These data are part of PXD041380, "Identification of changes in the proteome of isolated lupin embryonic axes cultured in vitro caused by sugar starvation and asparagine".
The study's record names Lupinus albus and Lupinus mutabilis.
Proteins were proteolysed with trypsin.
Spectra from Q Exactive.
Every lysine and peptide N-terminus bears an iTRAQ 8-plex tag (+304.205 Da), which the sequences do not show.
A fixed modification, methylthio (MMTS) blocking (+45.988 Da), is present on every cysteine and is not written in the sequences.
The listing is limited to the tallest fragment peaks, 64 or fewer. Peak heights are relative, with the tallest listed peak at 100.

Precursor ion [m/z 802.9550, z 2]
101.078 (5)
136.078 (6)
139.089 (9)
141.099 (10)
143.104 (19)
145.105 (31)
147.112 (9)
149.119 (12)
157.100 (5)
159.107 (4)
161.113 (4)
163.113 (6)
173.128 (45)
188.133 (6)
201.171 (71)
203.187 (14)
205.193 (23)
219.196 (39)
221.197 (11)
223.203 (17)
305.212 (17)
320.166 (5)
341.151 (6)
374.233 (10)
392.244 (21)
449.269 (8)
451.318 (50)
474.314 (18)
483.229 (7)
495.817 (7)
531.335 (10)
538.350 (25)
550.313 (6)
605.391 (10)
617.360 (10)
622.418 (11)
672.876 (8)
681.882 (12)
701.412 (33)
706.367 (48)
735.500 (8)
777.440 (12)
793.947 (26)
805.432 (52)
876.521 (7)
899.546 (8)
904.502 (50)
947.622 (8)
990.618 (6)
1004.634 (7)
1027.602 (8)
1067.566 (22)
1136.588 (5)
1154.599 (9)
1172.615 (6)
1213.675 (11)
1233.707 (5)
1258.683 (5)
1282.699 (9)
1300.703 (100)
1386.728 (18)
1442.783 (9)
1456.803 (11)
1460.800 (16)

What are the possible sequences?
  SGEQVVYSK [99%]

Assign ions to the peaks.
805.432 -> b5; 904.502 -> b6; 451.318 -> y1; 706.367 -> b4; 701.412 -> y3; 793.947 -> p-H2O(2+); 538.350 -> y2; 1067.566 -> b7; 392.244 -> b1; 305.212 -> intact tag; 777.440 -> a5; 1213.675 -> y8; 1154.599 -> b8; 899.546 -> y5; 449.269 -> b2; 1027.602 -> y6; 136.078 -> imm. Y; 550.313 -> a3; 1136.588 -> b8-H2O

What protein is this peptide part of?
20 kDa chaperonin, chloroplastic (Lalb_Chr11g0074101, A0A6A4PSP7, Lupinus albus), residues 121 to 129; the same sequence is also encoded elsewhere (other genes: 3).